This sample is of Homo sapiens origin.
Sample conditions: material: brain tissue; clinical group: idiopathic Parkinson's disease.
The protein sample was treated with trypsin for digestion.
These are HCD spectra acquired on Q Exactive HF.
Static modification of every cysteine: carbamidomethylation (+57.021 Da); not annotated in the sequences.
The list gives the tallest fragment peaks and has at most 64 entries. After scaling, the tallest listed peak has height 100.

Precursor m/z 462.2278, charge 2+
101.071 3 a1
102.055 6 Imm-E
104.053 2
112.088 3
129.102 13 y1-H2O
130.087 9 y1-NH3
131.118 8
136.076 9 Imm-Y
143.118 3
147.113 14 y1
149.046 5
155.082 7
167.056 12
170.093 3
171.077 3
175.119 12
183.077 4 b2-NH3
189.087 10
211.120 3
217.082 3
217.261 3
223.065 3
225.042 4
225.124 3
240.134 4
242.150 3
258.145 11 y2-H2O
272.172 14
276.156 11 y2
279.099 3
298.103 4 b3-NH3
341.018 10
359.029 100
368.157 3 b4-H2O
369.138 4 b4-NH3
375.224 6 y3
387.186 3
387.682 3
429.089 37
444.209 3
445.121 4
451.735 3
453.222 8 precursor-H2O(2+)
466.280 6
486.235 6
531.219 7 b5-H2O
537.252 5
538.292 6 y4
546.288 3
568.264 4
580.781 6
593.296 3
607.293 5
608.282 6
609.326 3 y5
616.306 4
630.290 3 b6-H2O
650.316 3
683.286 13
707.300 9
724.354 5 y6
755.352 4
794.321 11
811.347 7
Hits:
1. QADAYVEK: confident, 99%
Modifications: none; Calculated mass: 922.4396 Da; Precursor mass error: +1.6 ppm; Share of listed intensity explained: 26%; Cleavages seen: 6 of 7; Source protein: Secretogranin-3 (SCG3, Q8WXD2); Residues: 443-450; Protein's organism: Homo sapiens; Precursor neutral mass: 922.441 Da